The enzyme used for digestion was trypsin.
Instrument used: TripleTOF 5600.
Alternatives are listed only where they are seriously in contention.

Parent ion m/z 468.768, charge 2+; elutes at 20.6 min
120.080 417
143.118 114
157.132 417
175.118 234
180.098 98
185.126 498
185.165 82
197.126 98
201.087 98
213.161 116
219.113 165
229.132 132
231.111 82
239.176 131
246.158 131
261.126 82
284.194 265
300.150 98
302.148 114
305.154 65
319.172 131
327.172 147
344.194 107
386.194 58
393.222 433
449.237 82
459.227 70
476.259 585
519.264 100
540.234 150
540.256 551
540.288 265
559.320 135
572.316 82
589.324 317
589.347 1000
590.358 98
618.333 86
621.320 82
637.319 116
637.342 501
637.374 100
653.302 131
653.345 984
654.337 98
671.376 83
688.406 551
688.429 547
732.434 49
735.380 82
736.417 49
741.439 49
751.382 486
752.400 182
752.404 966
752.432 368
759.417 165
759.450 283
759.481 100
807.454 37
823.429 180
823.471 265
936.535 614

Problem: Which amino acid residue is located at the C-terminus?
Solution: R, that is, arginine.

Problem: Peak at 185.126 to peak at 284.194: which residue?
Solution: Peak-to-peak difference 99.068; matches valine (V), residue mass 99.068.

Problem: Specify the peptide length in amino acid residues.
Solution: Number of residues: 8.

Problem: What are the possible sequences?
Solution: LAVLM[Oxidation]FAR
Estimated probability: 99%

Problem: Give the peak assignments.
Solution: y1 175.118, y2 246.158, y3 393.222, y4 540.256, y5 653.345, y5^2+ 327.172, y6 752.404, y7 823.429, b2 185.126, b3 284.194, y2-NH3 229.132, y4-CH4SO 476.259, y5-CH4SO 589.347, y6-CH4SO 688.406, y6-NH3 735.380, y7-CH4SO 759.450, a2 157.132, precursor 936.535, immonium F 120.080, y5-CH4SO 13C 590.358, y5 13C 654.337

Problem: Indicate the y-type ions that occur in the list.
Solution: y1, y2, y3, y4, y5, y6 and y7.

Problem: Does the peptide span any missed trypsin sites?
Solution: Count: 0.

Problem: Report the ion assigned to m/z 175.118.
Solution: m/z 175.118 = y1; the last residue (R), charge 1+.